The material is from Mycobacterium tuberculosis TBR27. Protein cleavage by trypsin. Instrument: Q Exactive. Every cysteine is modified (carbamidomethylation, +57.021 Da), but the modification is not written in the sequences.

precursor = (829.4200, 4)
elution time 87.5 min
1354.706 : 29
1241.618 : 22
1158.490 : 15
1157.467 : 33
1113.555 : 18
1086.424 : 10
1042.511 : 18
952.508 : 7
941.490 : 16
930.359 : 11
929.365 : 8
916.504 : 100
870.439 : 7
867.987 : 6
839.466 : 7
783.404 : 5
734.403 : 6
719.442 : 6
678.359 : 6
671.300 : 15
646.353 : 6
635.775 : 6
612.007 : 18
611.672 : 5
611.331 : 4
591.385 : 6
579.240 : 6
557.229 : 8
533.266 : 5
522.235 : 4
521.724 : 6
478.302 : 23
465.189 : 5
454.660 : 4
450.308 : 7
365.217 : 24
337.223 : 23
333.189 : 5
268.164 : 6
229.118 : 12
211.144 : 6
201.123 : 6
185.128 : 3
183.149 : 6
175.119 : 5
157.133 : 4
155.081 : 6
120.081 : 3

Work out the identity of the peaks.
175.119 → y1
333.189 → y3
533.266 → y5
646.353 → y6
783.404 → y7
870.439 → y8
941.490 → y9
1042.511 → y10
1113.555 → y11
1241.618 → y12
1354.706 → y13
734.403 → y14^2+
839.466 → y16^2+
867.987 → y17^2+
916.504 → y18^2+
611.331 → y18^3+
229.118 → b2
1086.424 → b9
1157.467 → b10
201.123 → a2
155.081 → int PG
157.133 → int AL-CO
183.149 → int PL-CO
185.128 → int AL
211.144 → int PL
268.164 → int GPL
365.217 → int PGPL
478.302 → int PGPLI
591.385 → int PGPLIL
611.672 → y18^3+ isotope

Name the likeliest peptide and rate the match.
* IDPENTDWDALAAAPGPLILQATASHLAESAR	high

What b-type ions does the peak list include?
b2, b9 and b10.